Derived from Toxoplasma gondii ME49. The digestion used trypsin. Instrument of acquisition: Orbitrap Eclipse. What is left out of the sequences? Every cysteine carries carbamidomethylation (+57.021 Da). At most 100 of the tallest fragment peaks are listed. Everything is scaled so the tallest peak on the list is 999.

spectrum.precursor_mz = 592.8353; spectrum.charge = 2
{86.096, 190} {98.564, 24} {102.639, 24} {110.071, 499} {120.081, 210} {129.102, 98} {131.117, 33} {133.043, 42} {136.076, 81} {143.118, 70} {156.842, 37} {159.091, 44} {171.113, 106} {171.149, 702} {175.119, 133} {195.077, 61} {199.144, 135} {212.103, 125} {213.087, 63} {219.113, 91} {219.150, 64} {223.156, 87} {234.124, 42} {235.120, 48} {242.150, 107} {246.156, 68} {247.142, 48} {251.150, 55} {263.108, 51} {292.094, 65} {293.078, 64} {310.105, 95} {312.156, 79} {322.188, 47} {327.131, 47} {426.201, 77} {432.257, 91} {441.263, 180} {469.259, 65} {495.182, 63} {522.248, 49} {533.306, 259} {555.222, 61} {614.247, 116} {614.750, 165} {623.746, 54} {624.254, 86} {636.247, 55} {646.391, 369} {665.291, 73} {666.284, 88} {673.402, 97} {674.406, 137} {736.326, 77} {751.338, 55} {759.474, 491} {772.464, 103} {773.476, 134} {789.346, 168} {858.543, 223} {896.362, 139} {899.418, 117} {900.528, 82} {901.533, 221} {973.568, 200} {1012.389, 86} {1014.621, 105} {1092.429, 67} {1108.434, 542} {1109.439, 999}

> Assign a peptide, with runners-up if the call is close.
NPDVLLTTVGR
Chance of being right: 0.99

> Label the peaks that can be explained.
ion	m/z
imm L/I	86.10
y1	175.12
b2-NH3	195.08
b2	212.10
b3-NH3	310.11
int. PDV	312.16
b3	327.13
b4	426.20
y4	432.26
y5	533.31
y6	646.39
y7	759.47
y8	858.54
y9	973.57
Likely co-fragmented peptide: VVFALHPDCAGICCR (3+), giving b2 199.14, y3 495.18, y5 665.29, y6 736.33, y9 1108.43